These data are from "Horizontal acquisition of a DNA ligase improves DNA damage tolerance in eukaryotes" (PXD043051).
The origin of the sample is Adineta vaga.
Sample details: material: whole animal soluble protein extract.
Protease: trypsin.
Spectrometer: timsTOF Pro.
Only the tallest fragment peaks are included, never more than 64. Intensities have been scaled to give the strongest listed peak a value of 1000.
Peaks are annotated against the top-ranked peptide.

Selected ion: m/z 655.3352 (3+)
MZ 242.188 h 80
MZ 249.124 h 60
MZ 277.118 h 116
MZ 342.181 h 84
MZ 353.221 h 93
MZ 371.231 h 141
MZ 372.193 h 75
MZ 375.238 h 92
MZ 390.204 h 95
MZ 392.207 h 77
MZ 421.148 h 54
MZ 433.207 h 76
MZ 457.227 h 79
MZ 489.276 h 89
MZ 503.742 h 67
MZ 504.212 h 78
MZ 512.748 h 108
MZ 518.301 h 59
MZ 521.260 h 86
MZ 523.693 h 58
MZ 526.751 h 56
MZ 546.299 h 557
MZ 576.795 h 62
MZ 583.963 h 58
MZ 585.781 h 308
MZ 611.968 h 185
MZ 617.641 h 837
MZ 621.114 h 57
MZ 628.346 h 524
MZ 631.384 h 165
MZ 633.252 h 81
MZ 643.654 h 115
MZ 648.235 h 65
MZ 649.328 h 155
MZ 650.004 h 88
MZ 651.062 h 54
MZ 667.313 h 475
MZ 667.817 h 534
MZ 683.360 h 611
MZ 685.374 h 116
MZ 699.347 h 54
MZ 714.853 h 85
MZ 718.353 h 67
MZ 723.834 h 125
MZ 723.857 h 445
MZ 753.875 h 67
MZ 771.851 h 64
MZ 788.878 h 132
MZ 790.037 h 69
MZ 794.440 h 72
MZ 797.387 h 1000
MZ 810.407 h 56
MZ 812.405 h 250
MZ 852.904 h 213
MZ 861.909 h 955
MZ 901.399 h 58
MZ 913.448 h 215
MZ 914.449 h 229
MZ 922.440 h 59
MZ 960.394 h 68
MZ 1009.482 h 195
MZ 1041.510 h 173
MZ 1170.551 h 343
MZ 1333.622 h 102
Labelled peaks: 375.24 [y3]; 489.28 [y4]; 546.30 [y5]; 683.36 [y6]; 342.18 [y6++]; 812.41 [y7]; 913.45 [y8]; 457.23 [y8++]; 1041.51 [y9]; 521.26 [y9++]; 1170.55 [y10]; 585.78 [y10++]; 1333.62 [y11]; 667.31 [y11++]; 723.86 [y12++]; 797.39 [y13++]; 861.91 [y14++]; 617.64 [y15+++]; 242.19 [b2]; 371.23 [b3]; 518.30 [b4]; 631.38 [b5]; 794.44 [b6]; 576.80 [b9++]; 512.75 [y9-NH3++]; 714.85 [y12-H2O++]; 788.88 [y13-NH3++]; 852.90 [y14-H2O++]; 353.22 [b3-H2O]; 649.33 [prec-H2O+++]; 249.12 [internal EF-CO]; 277.12 [internal EF]; 372.19 [internal EFL-H2O]; 390.20 [internal EFL]; 667.82 [y11++ 13C]; 914.45 [y8 13C]
Best match: LKEFLYEQTEHGNISR
Certainty: near certain
PTMs: none
Error: +1.9 ppm
Intensity explained: 77%
Bonds covered: 13 of 15
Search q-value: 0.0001
Measured neutral mass: 1962.984 Da
Residues whose order the peaks leave open: I14-R16